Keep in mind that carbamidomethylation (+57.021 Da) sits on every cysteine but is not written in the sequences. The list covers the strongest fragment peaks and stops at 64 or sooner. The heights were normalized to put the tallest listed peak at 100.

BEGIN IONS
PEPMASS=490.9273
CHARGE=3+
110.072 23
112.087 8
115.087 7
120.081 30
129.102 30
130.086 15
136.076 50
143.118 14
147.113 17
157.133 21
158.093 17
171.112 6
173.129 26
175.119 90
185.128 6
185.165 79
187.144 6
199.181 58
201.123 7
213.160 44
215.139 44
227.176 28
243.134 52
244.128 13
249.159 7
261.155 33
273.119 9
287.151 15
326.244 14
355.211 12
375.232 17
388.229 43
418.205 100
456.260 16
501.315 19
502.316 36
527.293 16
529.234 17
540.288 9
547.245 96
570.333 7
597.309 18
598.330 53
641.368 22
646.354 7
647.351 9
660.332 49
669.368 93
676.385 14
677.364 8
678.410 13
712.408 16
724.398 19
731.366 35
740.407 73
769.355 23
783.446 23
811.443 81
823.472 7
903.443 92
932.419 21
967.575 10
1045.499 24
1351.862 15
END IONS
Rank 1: ARLDAAAAALEGADR, very strong
Monoisotopic mass: 1469.7587 Da
Cleavages seen: 9 of 14
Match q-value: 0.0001
Protein: DUF1993 domain-containing protein (BJF96_g6970, A0A2J8BYC1)
Protein positions: 93-107
Fragment annotation:
  175.12 y1
  418.21 y4
  547.25 y5
  660.33 y6
  731.37 y7
  456.26 b4
  527.29 b5
  598.33 b6
  669.37 b7
  740.41 b8
  811.44 b9
  158.09 y1-NH3
  273.12 y2-NH3
  529.23 y5-H2O
  570.33 a6
  712.41 a8
  783.45 a9
  112.09 imm(R-NH3)

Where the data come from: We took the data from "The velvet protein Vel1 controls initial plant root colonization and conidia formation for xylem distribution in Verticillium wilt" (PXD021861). The sample was obtained from Verticillium dahliae JR2. The study characterises the four velvet proteins of the plant-pathogenic fungus Verticillium dahliae (Vel1, Vel2, Vel3, Vos1) in development, secondary metabolism and tomato infection. For the proteomics part, GFP-tagged velvet proteins were affinity-purified from vegetative mycelium with GFP-Trap beads and compared with free GFP and wild-type controls to find interaction partners. Conditions of this sample: strain: JR2; material: mycelium; medium: potato dextrose medium; time: 72 h growth; extract: GFP-Trap affinity pull-down. For digestion, trypsin was used. MS used: Q Exactive HF. Peaks come from MaxQuant's processed lists, in which most multiply charged fragments are given as 1+.